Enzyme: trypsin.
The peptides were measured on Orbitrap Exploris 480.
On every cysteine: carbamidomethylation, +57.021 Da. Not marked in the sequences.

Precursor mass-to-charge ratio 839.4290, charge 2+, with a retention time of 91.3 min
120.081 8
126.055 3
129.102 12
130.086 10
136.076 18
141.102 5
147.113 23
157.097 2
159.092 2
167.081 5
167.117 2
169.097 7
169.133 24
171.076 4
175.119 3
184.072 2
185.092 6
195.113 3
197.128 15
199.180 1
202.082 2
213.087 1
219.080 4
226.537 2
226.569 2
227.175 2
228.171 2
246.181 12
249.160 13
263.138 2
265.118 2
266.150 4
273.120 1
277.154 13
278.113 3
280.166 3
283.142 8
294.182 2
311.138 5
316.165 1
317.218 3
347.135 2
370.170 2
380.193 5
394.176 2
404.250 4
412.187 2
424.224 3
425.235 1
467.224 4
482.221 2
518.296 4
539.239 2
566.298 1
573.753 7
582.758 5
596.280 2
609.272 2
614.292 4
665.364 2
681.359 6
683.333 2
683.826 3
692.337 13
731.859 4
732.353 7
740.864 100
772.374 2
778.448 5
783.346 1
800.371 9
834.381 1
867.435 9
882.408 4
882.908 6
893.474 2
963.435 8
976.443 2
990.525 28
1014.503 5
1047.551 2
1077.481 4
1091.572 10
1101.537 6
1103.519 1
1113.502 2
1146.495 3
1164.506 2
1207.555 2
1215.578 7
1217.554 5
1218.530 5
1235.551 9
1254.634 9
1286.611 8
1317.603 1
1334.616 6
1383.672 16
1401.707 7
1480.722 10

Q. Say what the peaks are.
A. 175.119 -> y1 | 467.224 -> y3 | 566.298 -> y4 | 665.364 -> y5 | 778.448 -> y6 | 893.474 -> y7 | 990.525 -> y8 | 1091.572 -> y9 | 1254.634 -> y10 | 1401.707 -> y11 | 277.154 -> b2 | 424.224 -> b3 | 882.408 -> b7-H2O | 249.160 -> a2 | 394.176 -> int. FYT-H2O | 412.187 -> int. FYT | 120.081 -> immonium F | 136.076 -> immonium Y

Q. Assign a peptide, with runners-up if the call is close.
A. LYFYTPDIVVYQ[Deamidated]R (confidence 98%)

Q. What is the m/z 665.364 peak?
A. The signal at m/z 665.364 is annotated y5: the last 5 residues (VVYQR), charge 1+.

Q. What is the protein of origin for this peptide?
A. ABC-type dipeptide transport system, periplasmic component (Ferpe_0409, H9UAK6), residues 199 to 211.

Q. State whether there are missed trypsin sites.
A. No.